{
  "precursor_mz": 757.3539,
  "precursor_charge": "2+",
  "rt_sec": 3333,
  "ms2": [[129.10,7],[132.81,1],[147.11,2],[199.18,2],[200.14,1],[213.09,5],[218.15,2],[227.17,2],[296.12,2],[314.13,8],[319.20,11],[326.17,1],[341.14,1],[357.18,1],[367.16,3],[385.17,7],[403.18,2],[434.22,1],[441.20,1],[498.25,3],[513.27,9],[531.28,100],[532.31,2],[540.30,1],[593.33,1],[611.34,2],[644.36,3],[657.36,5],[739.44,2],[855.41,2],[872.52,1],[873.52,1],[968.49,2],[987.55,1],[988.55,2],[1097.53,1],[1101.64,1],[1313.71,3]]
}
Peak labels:
ion	m/z
y1-18	129.10
y1	147.11
y7	855.41
y8	968.49
y9	1097.53
Suggested sequence: SSNQELSDYLETK
Confidence: 90%
PTMs: none | Theoretical neutral mass: 1512.6944 Da | Share of listed intensity explained: 7% | Bonds covered: 4 of 12 | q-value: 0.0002 | Protein: Xylulokinase (PBR_2548, D8DYQ3) | Protein's organism: Segatella baroniae | Measured neutral mass: 1512.693 Da

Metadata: The sample is from Segatella baroniae B14. Recorded for this sample: strain: B14; material: cells; medium: M2-B. The sample was digested using trypsin. The fragmentation method was HCD, and the measurements were made on Q Exactive HF.